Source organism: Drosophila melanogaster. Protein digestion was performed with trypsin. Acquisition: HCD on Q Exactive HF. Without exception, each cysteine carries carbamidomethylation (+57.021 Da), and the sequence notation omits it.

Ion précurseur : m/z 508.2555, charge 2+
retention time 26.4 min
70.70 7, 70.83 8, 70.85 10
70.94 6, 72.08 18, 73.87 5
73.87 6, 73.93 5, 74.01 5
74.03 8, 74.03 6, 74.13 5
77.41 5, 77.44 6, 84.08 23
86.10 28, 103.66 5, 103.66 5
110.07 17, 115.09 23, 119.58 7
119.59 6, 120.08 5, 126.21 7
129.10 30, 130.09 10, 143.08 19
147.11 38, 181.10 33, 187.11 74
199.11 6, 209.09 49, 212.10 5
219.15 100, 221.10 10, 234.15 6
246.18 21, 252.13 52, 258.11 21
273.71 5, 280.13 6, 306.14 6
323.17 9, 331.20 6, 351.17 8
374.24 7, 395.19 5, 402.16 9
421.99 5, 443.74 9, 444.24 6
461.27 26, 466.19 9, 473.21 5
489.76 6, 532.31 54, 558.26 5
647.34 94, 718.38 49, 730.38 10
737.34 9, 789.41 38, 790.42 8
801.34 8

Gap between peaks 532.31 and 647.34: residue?
The gap comes to 115.03. The residue that fits is aspartate (D), residue mass 115.03.

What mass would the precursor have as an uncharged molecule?
Applying (m/z − 1.00728) × 2 yields 1014.496 Da.

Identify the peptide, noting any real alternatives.
EPAADASGAVK, probability 0.99

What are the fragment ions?
72.08: imm V, 84.08: imm K-NH3, 115.09: int. AA-CO, 129.10: y1-H2O, 130.09: y1-NH3, 143.08: int. AA, 147.11: y1, 199.11: a2, 209.09: b2-H2O, 246.18: y2, 258.11: int. AAD, 280.13: b3-H2O, 351.17: b4-H2O, 374.24: y4, 443.74: y10²⁺, 444.24: y5-NH3, 461.27: y5, 466.19: b5-H2O, 532.31: y6, 647.34: y7, 718.38: y8, 789.41: y9

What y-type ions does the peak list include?
y1, y2, y4, y5, y6, y7, y8, y9 and y10.

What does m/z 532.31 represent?
The ion y6 gives the peak at m/z 532.31; it corresponds to the last 6 residues (ASGAVK), charge 1+.